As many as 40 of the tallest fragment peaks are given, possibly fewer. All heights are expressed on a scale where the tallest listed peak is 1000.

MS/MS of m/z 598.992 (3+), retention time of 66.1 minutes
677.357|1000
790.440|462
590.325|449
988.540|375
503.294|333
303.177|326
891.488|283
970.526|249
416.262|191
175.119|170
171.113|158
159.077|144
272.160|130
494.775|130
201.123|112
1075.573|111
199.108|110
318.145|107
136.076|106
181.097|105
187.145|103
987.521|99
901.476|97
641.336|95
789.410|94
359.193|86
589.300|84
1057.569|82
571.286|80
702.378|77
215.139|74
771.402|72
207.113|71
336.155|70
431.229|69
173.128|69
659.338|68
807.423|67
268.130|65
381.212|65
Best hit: TGLSFTLSPTLSSSLGAR (confidence 99%)
PTMs: none
Explained intensity: 88%
Backbone bonds with an ion: 13 of 17
Annotation:
y7 677.357
y8 790.440
y6 590.325
y10 988.540
y5 503.294
y3 303.177
y9 891.488
y10-H2O 970.526
y4 416.262
y1 175.119
internal-GL 171.113
b2 159.077
b3 272.160
y10++ 494.775
internal-LS 201.123
y11 1075.573
internal-PT 199.108
internal-SFT-H2O 318.145
internal-PT-H2O 181.097
internal-TL-CO 187.145
b10-H2O 987.521
b8-H2O 789.410
b4 359.193
b6-H2O 589.300
y11-H2O 1057.569
b7-H2O 702.378
internal-TL 215.139
internal-SFT 336.155
internal-LS-CO 173.128
b8 807.423

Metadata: The material is from Maribacter sp. MAR_2009_72. Experimental condition: strain: MAR_2009_72 (DSM 29384); material: cells; medium: HaHa_100V with 0.3 g/L casamino acids; treatment: galactose; dose: 2 g/L; time: harvest at OD600 0.25. Protease for the digest: trypsin. Mass spectrometer Q Exactive HF, fragmentation HCD.